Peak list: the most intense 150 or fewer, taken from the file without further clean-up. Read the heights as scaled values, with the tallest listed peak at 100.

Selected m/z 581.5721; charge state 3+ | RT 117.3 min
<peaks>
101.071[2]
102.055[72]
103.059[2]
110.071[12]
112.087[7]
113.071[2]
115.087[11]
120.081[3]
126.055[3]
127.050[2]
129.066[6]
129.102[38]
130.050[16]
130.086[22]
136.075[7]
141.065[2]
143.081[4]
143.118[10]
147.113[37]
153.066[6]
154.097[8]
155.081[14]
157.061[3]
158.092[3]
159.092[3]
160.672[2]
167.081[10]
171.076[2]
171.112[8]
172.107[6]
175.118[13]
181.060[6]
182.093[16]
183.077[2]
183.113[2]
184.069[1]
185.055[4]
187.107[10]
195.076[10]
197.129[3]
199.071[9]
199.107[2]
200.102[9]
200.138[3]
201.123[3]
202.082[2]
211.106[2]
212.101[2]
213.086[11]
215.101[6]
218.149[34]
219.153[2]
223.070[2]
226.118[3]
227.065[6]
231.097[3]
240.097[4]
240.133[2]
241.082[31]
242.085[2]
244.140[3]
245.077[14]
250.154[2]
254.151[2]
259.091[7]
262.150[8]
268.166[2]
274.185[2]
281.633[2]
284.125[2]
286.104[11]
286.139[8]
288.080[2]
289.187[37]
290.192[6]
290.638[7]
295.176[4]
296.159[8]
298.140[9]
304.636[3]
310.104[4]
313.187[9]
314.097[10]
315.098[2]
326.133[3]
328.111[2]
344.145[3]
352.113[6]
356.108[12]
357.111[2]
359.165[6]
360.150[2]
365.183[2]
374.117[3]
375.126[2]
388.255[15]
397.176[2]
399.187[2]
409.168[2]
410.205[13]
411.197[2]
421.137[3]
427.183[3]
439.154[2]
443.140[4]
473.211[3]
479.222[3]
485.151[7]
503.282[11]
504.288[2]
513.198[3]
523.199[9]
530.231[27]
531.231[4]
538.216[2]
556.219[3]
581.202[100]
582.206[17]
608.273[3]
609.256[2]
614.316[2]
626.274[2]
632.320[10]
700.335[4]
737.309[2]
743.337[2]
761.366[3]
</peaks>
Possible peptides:
* QALDS[Phospho]EEEEEDVAAK - very high, 99%
Monoisotopic mass: 1741.6931 Da
Precursor mass error: +0.8 ppm
Explained intensity: 40%
Bonds covered: 9 of 14
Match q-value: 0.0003
Source protein: Reticulophagy regulator 2 (RETREG2, Q8NC44)
Residues: 381-395
Order taken from the database: Q1-A2, D4-E8
Peak assignments: 147.113 y1, 218.149 y2, 289.187 y3, 388.255 y4, 503.282 y5, 632.320 y6, 761.366 y7, 200.102 b2, 313.187 b3, 129.102 y1-H2O, 130.086 y1-NH3, 200.138 y2-H2O, 201.123 y2-NH3, 614.316 y6-H2O, 609.256 y11-H3PO4 2+, 182.093 b2-H2O, 183.077 b2-NH3, 295.176 b3-H2O, 296.159 b3-NH3, 410.205 b4-H2O, 626.274 b6-H3PO4, 101.071 a1, 172.107 a2, 286.139 int(DVA), 326.133 int(EDV-H2O), 344.145 int(EDV), 356.108 int(EED-H2O), 374.117 int(EED), 102.055 E immonium, 103.059 E immonium iso1, 219.153 y2 iso1, 290.192 y3 iso1, 357.111 int(EED-H2O) iso1, 504.288 y5 iso1

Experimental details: Organism of origin: Homo sapiens. Experimental condition: health: multiple myeloma; strain: MM.1S; extract: phosphopeptide enrichment (Fe3+-IMAC). Protease used: trypsin. Fragmentation: HCD; instrument: Q Exactive Plus.